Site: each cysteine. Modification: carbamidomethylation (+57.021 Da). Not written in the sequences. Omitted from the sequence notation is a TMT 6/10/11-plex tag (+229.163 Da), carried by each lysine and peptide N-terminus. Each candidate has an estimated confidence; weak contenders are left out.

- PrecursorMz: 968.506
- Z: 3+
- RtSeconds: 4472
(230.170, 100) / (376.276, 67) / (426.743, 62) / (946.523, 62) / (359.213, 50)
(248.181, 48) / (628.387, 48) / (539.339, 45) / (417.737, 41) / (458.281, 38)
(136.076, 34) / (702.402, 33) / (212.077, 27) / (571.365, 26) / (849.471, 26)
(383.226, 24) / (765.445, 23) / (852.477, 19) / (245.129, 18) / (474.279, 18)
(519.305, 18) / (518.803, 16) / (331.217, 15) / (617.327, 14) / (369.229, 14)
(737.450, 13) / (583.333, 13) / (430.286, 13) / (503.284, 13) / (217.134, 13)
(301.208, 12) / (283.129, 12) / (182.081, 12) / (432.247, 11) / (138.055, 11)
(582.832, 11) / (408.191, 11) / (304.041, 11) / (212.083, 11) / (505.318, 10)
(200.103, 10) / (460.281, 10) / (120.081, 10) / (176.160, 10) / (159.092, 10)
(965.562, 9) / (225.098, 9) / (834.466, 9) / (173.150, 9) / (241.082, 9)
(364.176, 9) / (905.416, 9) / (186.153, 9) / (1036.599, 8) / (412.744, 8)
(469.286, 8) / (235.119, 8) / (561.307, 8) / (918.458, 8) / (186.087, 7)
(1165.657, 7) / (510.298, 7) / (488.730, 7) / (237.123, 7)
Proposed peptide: EVLGHSIAQLNAENDHPFYYK
Certainty: 99%
Modifications: only the fixed ones
Intensity explained: 73%
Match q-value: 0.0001
Neutral mass: 2902.496 Da
Labelled peaks:
immonium F	120.08
immonium Y	136.08
NA internal	186.09
AQ internal	200.10
PF-CO internal	217.13
HS internal	225.10
intact tag	230.17
HP internal	235.12
PF internal	245.13
a1	331.22
b1	359.21
y1	376.28
b5++	383.23
PFY internal	408.19
b6-H2O++	417.74
b6++	426.74
a2	430.29
b2	458.28
b7-H2O++	474.28
b8++	518.80
b8++ isotope	519.31
y2	539.34
b3	571.37
b9++	582.83
b9++ isotope	583.33
b4	628.39
y3	702.40
a5	737.45
b5	765.45
b6-H2O	834.47
y4	849.47
b6	852.48
y5	946.52
b7	965.56
b8	1036.60

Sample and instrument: Derived from Mus musculus. Recorded for this sample: material: liver. For digestion, trypsin was used. The mass spectrometer used for acquisition was Q Exactive HF.